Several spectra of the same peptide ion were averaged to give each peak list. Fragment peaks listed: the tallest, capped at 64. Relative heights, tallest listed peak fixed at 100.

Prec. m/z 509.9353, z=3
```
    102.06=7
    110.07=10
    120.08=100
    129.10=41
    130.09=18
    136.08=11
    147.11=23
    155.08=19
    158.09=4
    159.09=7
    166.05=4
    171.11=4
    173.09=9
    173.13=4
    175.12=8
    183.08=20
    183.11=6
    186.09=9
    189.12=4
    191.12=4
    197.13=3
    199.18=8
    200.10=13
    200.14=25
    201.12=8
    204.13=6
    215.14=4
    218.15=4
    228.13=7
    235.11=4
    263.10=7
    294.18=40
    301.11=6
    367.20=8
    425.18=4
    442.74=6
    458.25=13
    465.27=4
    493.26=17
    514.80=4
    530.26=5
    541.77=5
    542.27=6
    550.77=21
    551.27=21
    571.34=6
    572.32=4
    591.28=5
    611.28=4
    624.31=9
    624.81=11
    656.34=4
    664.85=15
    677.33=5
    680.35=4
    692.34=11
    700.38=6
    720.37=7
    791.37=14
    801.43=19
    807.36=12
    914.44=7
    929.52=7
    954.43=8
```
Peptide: AQNADVKTEIPRW - 0.99
Elemental formula: C67H106N20O21
Theoretical neutral mass: 1526.7841 Da
Peaks accounted for:
```
    102.06=7 [E immonium]
    110.07=10 [n/a]
    120.08=100 [n/a]
    129.10=41 [n/a]
    130.09=18 [n/a]
    136.08=11 [n/a]
    147.11=23 [n/a]
    155.08=19 [n/a]
    158.09=4 [n/a]
    159.09=7 [W immonium]
    166.05=4 [n/a]
    171.11=4 [n/a]
    173.09=9 [n/a]
    173.13=4 [n/a]
    175.12=8 [n/a]
    183.08=20 [b2-NH3]
    183.11=6 [n/a]
    186.09=9 [n/a]
    189.12=4 [n/a]
    191.12=4 [n/a]
    197.13=3 [n/a]
    199.18=8 [n/a]
    200.10=13 [b2]
    200.14=25 [n/a]
    201.12=8 [n/a]
    204.13=6 [n/a]
    215.14=4 [n/a]
    218.15=4 [n/a]
    228.13=7 [n/a]
    235.11=4 [n/a]
    263.10=7 [n/a]
    294.18=40 [n/a]
    301.11=6 [n/a]
    367.20=8 [n/a]
    425.18=4 [n/a]
    442.74=6 [n/a]
    458.25=13 [y3]
    465.27=4 [y7++]
    493.26=17 [n/a]
    514.80=4 [y8++]
    530.26=5 [n/a]
    541.77=5 [n/a]
    542.27=6 [n/a]
    550.77=21 [n/a]
    551.27=21 [n/a]
    571.34=6 [y4]
    572.32=4 [n/a]
    591.28=5 [n/a]
    611.28=4 [n/a]
    624.31=9 [n/a]
    624.81=11 [n/a]
    656.34=4 [y11-NH3++]
    664.85=15 [y11++]
    677.33=5 [n/a]
    680.35=4 [n/a]
    692.34=11 [n/a]
    700.38=6 [y5]
    720.37=7 [y12-NH3++]
    791.37=14 [n/a]
    801.43=19 [y6]
    807.36=12 [n/a]
    914.44=7 [n/a]
    929.52=7 [y7]
    954.43=8 [n/a]
```

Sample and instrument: In terms of species, the sample is from Escherichia coli. Method used for fragmentation: HCD.